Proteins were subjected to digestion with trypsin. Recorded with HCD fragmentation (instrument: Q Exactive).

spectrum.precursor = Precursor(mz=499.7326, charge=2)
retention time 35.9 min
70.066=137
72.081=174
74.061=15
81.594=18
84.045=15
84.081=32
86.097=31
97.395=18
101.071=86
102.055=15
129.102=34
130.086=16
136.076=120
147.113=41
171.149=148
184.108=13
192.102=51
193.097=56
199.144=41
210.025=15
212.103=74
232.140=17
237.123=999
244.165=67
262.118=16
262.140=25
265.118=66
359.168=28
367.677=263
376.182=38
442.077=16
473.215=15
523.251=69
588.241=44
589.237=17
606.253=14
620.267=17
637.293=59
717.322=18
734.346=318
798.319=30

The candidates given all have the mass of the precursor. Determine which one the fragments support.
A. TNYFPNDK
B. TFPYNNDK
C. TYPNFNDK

TYPNFNDK, option C.

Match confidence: 0.99
Fragment ions:
mz,ion
147.113,y1
262.140,y2
376.182,y3
523.251,y4
637.293,y5
734.346,y6
367.677,y6++
265.118,b2
129.102,y1-H2O
130.086,y1-NH3
620.267,y5-NH3
717.322,y6-NH3
606.253,b5-NH3
74.061,a1
237.123,a2
184.108,internal PN-CO
212.103,internal PN
262.118,internal NF
359.168,internal PNF
473.215,internal PNFN
588.241,internal PNFND
70.066,P immonium
84.081,K-NH3 immonium
136.076,Y immonium